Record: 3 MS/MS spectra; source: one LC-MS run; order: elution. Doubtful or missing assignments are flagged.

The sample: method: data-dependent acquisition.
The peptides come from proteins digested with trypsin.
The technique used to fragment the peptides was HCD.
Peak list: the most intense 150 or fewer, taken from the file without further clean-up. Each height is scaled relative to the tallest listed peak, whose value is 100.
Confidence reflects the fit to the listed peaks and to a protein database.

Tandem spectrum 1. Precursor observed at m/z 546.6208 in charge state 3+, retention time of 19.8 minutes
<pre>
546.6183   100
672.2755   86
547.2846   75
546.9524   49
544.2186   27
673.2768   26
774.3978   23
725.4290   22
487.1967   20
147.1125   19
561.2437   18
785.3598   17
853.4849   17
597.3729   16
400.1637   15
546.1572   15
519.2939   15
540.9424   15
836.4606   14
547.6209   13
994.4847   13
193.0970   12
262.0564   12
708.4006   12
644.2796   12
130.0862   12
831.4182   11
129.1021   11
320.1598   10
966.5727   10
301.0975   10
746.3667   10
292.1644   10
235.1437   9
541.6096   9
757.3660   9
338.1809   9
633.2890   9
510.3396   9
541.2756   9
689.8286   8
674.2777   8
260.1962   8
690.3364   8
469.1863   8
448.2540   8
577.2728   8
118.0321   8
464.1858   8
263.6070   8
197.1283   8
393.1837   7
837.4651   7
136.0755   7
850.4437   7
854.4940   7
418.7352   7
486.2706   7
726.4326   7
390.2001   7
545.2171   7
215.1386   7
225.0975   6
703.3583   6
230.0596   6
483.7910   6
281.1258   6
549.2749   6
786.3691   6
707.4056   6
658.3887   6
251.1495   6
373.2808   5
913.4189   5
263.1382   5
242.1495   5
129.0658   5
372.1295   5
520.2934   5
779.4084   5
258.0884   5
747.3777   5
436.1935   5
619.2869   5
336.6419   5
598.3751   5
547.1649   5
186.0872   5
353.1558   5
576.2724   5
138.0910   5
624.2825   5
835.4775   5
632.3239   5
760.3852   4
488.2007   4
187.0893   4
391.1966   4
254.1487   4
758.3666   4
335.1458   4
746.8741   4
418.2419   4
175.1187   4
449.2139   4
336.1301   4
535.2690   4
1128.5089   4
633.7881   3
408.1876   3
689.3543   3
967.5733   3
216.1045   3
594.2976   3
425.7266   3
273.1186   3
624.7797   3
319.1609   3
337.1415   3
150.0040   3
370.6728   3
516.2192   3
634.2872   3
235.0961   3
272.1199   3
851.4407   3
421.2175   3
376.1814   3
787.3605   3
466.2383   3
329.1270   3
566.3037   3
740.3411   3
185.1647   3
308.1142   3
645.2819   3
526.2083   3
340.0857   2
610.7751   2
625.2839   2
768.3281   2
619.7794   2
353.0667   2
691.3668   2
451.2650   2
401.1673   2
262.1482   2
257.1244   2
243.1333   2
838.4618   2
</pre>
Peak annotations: 147.1125 [y1 +K], 260.1962 [y2 +L], 373.2808 [y3 +L], 510.3396 [y4 +H], 597.3729 [y5 +S], 725.4290 [y6 +Q], 853.4849 [y7 +Q], 966.5727 [y8 +L], 483.7910 [y8(2+)], 487.1967 [b5], 544.2186 [b6 +G], 672.2755 [b7 +Q], 785.3598 [b8 +L], 913.4189 [b9 +Q], 1128.5089 [b11 +QS], 633.2890 [b12(2+) +H], 689.8286 [b13(2+) +L], 746.3667 [b14(2+) +L], 129.1021 [y1-H2O], 130.0862 [y1-NH3], 708.4006 [y6-NH3], 835.4775 [y7-H2O], 836.4606 [y7-NH3], 418.2419 [y7-H2O(2+)], 418.7352 [y7-NH3(2+)], 258.0884 [b2-H2O], 329.1270 [b3-H2O], 400.1637 [b4-H2O], 469.1863 [b5-H2O], 526.2083 [b6-H2O], 768.3281 [b8-NH3], 624.2825 [b12-H2O(2+)], 516.2192 [a6], 644.2796 [a7], 757.3660 [a8], 540.9424 [prec-NH3(3+)], 546.6183 [prec(3+)], 186.0872 [GQ internal], 225.0975 [SH internal], 242.1495 [QL internal], 251.1495 [HL internal], 257.1244 [QQ internal], 335.1458 [QSH-H2O internal], 338.1809 [SHL internal], 353.1558 [QSH internal], 451.2650 [SHLL internal], 466.2383 [QSHL internal], 401.1673 [b4-H2O isotope], 488.2007 [b5 isotope], 541.2756 [prec-NH3(3+) isotope], 541.6096 [prec-NH3(3+) 2nd isotope], 545.2171 [b6 isotope], 546.9524 [prec(3+) isotope], 547.2846 [prec(3+) 2nd isotope], 547.6209 [prec(3+) 3rd isotope], 598.3751 [y5 isotope], 624.7797 [b12-H2O(2+) isotope], 625.2839 [b12-H2O(2+) 2nd isotope], 633.7881 [b12(2+) isotope], 634.2872 [b12(2+) 2nd isotope], 645.2819 [a7 isotope], 673.2768 [b7 isotope], 674.2777 [b7 2nd isotope], 690.3364 [b13(2+) isotope], 726.4326 [y6 isotope], 746.8741 [b14(2+) isotope], 747.3777 [b14(2+) 2nd isotope], 758.3666 [a8 isotope], 786.3691 [b8 isotope], 837.4651 [y7-NH3 isotope], 838.4618 [y7-NH3 2nd isotope], 854.4940 [y7 isotope], 967.5733 [y8 isotope]
Ranking:
#1 M(+15.99)QAAS(-18.01)GQLQQSHLLK (50%)

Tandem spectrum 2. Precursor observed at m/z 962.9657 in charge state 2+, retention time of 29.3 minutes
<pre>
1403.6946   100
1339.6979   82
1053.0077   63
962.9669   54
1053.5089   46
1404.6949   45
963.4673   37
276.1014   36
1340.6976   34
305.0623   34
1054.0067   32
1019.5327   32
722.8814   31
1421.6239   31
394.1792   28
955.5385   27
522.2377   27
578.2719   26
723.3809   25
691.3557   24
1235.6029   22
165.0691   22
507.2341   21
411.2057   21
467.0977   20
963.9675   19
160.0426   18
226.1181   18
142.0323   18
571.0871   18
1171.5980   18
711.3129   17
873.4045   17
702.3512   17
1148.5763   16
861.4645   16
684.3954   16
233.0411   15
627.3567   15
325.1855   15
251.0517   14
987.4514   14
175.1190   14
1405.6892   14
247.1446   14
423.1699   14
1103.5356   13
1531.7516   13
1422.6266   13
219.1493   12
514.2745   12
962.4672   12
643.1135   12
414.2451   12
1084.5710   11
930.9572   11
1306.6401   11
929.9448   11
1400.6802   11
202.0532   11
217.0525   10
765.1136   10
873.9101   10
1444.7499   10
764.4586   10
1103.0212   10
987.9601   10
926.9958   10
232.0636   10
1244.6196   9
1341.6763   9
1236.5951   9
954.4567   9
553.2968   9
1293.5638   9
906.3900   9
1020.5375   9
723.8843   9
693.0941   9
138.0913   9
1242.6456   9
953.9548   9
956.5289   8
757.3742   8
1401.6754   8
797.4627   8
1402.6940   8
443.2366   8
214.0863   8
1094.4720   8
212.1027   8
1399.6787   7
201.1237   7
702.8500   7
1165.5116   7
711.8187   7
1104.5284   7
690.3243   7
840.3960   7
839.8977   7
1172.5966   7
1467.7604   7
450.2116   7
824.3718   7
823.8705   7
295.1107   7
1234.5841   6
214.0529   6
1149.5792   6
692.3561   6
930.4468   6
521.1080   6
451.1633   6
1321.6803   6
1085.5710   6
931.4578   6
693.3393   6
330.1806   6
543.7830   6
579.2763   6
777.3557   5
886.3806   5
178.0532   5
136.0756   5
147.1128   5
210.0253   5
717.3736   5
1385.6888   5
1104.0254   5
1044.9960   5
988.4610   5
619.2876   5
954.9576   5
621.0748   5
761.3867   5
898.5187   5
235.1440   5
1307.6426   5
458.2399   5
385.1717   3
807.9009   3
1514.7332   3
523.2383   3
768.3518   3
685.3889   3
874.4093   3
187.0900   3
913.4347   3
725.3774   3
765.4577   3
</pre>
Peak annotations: nothing assigned
Ranking: unidentified

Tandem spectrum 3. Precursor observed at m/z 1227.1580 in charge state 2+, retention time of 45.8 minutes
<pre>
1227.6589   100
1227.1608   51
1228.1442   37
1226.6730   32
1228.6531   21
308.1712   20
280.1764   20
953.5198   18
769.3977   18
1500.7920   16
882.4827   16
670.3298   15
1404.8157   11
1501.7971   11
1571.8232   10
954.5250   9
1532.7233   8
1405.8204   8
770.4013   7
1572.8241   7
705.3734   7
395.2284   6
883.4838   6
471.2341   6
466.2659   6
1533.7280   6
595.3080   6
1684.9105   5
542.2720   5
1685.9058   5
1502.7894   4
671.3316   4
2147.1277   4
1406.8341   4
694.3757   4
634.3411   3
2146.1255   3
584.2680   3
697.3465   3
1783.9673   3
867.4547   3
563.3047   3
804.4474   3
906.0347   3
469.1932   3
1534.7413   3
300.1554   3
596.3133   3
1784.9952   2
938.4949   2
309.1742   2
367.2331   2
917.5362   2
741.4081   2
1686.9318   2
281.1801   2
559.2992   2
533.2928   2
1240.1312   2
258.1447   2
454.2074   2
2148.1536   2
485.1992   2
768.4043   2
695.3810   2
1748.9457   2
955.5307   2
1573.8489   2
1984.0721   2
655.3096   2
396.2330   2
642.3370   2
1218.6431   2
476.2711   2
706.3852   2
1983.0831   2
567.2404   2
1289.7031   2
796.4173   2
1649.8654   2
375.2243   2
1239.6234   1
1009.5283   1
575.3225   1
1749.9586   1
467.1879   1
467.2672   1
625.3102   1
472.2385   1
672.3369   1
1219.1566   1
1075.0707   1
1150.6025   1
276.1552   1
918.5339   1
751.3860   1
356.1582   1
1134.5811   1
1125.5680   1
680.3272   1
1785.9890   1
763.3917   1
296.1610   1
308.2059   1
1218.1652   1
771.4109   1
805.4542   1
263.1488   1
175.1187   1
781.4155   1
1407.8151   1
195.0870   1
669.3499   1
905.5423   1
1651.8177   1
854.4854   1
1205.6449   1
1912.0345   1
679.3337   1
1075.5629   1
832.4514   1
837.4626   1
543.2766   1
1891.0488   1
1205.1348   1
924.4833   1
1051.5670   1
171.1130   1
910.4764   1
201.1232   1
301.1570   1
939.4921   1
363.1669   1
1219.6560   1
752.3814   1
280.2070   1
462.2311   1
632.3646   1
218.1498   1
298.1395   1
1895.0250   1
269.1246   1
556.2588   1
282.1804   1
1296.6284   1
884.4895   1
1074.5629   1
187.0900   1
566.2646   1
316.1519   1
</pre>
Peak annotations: 276.1552 [y2 +EK], 375.2243 [y3 +V], 476.2711 [y4 +T], 563.3047 [y5 +S], 634.3411 [y6 +A], 705.3734 [y7 +A], 804.4474 [y8 +V], 917.5362 [y9 +L], 1289.7031 [y13], 1500.7920 [y15 +PN], 1571.8232 [y16 +A], 1684.9105 [y17 +I], 1783.9673 [y18 +V], 1912.0345 [y19 +Q], 1983.0831 [y20 +A], 2146.1255 [y21 +Y], 195.0870 [b1 +(+57.02)-H], 308.1712 [b2 +I], 471.2341 [b3 +Y], 542.2720 [b4 +A], 670.3298 [b5 +Q], 769.3977 [b6 +V], 882.4827 [b7 +I], 953.5198 [b8 +A], 1649.8654 [b15], 1748.9457 [b16 +V], 258.1447 [y2-H2O], 1895.0250 [y19-NH3], 751.3860 [b6-H2O], 280.1764 [a2], 642.3370 [a5], 741.4081 [a6], 854.4854 [a7], 1218.6431 [prec-NH3(2+)], 1227.1608 [prec(2+)], 171.1130 [VA internal], 201.1232 [TV internal], 269.1246 [PNG internal], 282.1804 [IAP internal], 298.1395 [SEV-H2O internal], 316.1519 [SEV internal], 356.1582 [PNGS internal], 363.1669 [YAQ internal], 462.2311 [YAQV internal], 485.1992 [PNGSE internal], 584.2680 [PNGSEV internal], 281.1801 [a2 isotope], 309.1742 [b2 isotope], 472.2385 [b3 isotope], 543.2766 [b4 isotope], 671.3316 [b5 isotope], 672.3369 [b5 2nd isotope], 770.4013 [b6 isotope], 771.4109 [b6 2nd isotope], 805.4542 [y8 isotope], 883.4838 [b7 isotope], 884.4895 [b7 2nd isotope], 918.5339 [y9 isotope], 954.5250 [b8 isotope], 955.5307 [b8 2nd isotope], 1227.6589 [prec(2+) isotope], 1501.7971 [y15 isotope], 1502.7894 [y15 2nd isotope], 1572.8241 [y16 isotope], 1685.9058 [y17 isotope], 1749.9586 [b16 isotope], 1984.0721 [y20 isotope], 2147.1277 [y21 isotope]
Ranking:
#1 (+57.02)-HIYAQVIAPNGSEVLVAASTVEK (85%)
#2 H(+57.02)IYAQVIAPNGSEVLVAASTVEK (5%)
Too few site-determining ions to place the modification firmly.
Calculated monoisotopic mass: 2452.2962 Da
Explained intensity: 65%
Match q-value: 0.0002